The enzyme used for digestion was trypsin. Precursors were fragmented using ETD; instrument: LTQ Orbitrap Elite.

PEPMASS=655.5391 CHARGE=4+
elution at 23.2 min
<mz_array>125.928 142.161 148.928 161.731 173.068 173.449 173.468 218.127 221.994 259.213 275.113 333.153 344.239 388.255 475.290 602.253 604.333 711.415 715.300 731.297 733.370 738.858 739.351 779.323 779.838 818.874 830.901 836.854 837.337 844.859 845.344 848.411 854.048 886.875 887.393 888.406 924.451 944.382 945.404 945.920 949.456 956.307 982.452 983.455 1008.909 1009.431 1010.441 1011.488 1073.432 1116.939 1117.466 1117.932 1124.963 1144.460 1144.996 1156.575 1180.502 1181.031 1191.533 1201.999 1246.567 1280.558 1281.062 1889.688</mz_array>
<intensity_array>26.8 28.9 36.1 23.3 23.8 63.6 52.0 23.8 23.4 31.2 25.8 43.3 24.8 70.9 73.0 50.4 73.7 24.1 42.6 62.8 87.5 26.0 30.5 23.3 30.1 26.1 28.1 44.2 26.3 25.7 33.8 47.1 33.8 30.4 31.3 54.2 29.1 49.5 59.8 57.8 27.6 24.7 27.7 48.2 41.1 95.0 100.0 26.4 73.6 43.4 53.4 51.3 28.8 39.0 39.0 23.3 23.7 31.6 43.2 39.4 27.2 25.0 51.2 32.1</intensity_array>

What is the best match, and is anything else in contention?
KIESEEDTNQERSPDNEDPGDSK - 99%

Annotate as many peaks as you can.
z2 (218.127) | c2 (259.213) | z3 (333.153) | c3 (388.255) | c4 (475.290) | z6 (602.253) | c5 (604.333) | z13++ (715.300) | z7 (731.297) | c6 (733.370) | c12++ (738.858) | z14++ (779.323) | c14++ (830.901) | z8 (845.344) | c7 (848.411) | z16++ (886.875) | c15++ (888.406) | z17++ (944.382) | c8 (949.456) | z18++ (1008.909) | z19++ (1073.432) | z20++ (1116.939) | z11 (1144.460) | c10 (1191.533) | c21++ (1201.999)

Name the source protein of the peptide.
Golgi phosphoprotein 3-like (Golph3l, Q8R088), residues 20 to 42.

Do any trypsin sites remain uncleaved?
The missed-cleavage count is 2, with no cut after K1 and R12.